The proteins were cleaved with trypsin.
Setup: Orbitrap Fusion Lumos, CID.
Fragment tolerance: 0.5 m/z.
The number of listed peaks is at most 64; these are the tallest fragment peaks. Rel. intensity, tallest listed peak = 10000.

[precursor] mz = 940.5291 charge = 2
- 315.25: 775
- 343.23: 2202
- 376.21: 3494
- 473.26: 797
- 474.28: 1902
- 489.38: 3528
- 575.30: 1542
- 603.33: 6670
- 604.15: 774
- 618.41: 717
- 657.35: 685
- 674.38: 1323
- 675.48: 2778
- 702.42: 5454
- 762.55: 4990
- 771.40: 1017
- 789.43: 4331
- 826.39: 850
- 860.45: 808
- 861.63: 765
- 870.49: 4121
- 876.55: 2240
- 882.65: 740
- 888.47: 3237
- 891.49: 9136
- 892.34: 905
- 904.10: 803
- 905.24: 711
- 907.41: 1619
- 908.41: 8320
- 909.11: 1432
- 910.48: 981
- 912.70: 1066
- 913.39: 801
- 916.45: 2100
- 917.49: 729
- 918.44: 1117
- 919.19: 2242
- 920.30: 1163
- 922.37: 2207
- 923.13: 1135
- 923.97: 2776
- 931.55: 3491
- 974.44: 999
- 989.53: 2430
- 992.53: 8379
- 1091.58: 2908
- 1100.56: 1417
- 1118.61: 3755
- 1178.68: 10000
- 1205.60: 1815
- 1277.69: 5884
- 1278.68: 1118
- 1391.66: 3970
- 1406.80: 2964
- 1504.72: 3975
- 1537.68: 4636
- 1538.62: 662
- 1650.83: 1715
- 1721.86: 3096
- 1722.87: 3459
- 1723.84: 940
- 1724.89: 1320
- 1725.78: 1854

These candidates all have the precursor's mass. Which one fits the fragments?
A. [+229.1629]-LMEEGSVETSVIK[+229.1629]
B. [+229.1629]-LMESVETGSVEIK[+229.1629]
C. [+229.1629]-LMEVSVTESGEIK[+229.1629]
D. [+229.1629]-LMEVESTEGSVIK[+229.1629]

(C)
In terms of matched b and y ions, the counts are 17 for A, 15 for B, 23 for C and 16 for D.

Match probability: 99%
Annotation: 315.25 is a1, 343.23 is b1, 376.21 is y1, 474.28 is b2, 489.38 is y2, 575.30 is a3, 603.33 is b3, 604.15 is b3 iso1, 618.41 is y3, 657.35 is y4-H2O, 674.38 is a4, 675.48 is y4, 702.42 is b4, 762.55 is y5, 771.40 is b5-H2O, 789.43 is b5, 860.45 is a6, 870.49 is b6-H2O, 888.47 is b6, 891.49 is y6, 892.34 is y6 iso1, 931.55 is precursor-H2O++, 974.44 is y7-H2O, 989.53 is b7, 992.53 is y7, 1091.58 is y8, 1100.56 is b8-H2O, 1118.61 is b8, 1178.68 is y9, 1205.60 is b9, 1277.69 is y10, 1278.68 is y10 iso1, 1391.66 is b11, 1406.80 is y11, 1504.72 is b12, 1537.68 is y12, 1538.62 is y12 iso1